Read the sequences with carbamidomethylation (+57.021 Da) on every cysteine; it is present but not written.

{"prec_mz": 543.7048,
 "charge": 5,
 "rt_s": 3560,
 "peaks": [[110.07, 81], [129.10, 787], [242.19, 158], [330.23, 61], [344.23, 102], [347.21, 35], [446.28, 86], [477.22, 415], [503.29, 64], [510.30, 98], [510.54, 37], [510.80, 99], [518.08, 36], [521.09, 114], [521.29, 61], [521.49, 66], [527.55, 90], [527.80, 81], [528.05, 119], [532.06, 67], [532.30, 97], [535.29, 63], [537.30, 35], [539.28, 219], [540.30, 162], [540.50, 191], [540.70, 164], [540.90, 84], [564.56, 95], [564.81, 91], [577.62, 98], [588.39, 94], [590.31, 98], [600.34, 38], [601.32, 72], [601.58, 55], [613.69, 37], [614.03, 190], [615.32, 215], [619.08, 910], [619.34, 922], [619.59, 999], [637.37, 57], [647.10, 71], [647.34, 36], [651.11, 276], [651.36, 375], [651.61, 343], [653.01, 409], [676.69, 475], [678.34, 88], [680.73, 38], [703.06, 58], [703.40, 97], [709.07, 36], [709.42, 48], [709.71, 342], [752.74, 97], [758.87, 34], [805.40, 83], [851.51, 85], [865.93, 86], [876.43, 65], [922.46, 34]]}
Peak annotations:
- y4, 477.22
- y5 +I, 590.31
- y7 +QS, 805.40
- y8 +A, 876.43
- y13 2+, 758.87
- y14 3+ +V, 539.28
- y15 2+ +D, 865.93
- y15 3+, 577.62
- y16 2+ +L, 922.46
- y16 3+, 615.32
- y17 3+ +L, 653.01
- y18 3+ +A, 676.69
- y19 3+ +V, 709.71
- y23 5+, 521.09
- b2 +LK, 242.19
- b5 +AFK, 588.39
- b6 2+ +V, 344.23
- b15 2+, 851.51
- b16 3+ +H, 613.69
- b17 3+ +A, 637.37
- b19 3+ +QS, 709.07
- p-NH3 5+, 540.30
- int(KAF), 347.21
- int(AFKV), 446.28
- imm. H, 110.07
- y23 5+ isotope, 521.29
- y23 5+ 2nd isotope, 521.49
- p-NH3 5+ isotope, 540.50
- p-NH3 5+ 2nd isotope, 540.70
- p-NH3 5+ 3rd isotope, 540.90
First choice: LKAFKVALLDVFREAHAQSIGMNR (99%)
Theoretical neutral mass: 2713.4850 Da; Error: +1.0 ppm; Share of listed intensity explained: 39%; Organism: Homo sapiens; Order not shown by the fragments: A3-K5, F12-A15, Q18-S19, G21-R24

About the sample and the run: Sample species: Homo sapiens. The digestion used trypsin. Tandem mass spectra were obtained by HCD.